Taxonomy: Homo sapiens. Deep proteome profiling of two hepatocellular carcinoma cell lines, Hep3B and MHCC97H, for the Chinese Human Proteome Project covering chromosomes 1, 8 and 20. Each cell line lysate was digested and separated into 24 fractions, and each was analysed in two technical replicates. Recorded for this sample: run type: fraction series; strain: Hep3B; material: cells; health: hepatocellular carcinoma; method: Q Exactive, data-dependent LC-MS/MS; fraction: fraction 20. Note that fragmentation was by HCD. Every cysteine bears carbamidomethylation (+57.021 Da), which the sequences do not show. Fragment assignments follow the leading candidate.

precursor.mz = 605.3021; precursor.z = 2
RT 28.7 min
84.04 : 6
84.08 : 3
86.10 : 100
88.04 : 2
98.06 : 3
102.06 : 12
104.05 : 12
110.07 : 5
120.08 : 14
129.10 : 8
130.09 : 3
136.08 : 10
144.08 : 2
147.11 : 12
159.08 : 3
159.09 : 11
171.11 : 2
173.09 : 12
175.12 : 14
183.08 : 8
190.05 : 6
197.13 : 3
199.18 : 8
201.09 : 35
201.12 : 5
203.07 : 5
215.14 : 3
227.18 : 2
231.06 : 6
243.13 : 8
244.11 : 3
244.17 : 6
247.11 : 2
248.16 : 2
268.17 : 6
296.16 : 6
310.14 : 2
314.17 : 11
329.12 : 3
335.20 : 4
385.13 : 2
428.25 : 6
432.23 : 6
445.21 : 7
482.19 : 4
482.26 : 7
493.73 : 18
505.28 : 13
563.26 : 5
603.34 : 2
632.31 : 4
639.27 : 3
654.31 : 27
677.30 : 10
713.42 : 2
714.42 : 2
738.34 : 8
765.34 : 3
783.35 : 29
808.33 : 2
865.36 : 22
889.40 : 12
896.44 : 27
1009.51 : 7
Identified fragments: 86.10 immonium L/I, 201.09 b2, 783.35 y7, 896.44 y8, 654.31 y6, 120.08 immonium F, 173.09 a2, 102.06 a1, 147.11 y1, 314.17 b3, 199.18 internal-IL-CO, 129.10 y1-H2O, 183.08 b2-H2O, 243.13 internal-LE, 1009.51 y9, 482.26 y4, 84.04 immonium E-H2O, 296.16 b3-H2O, 335.20 y3, 84.08 immonium K-NH3, 765.34 y7-H2O, 130.09 y1-NH3, 215.14 internal-LE-CO, 88.04 immonium D, 248.16 y2, 227.18 internal-IL
Plausible peptides:
#1 EAILEGDFSTK - secure
Mods: none
Chemical formula: C53H84N12O20
Precursor mass error: -2.3 ppm
Matched intensity: 60%
Protein: Inactive tyrosine-protein kinase 7 (PTK7, Q13308)
Species: Homo sapiens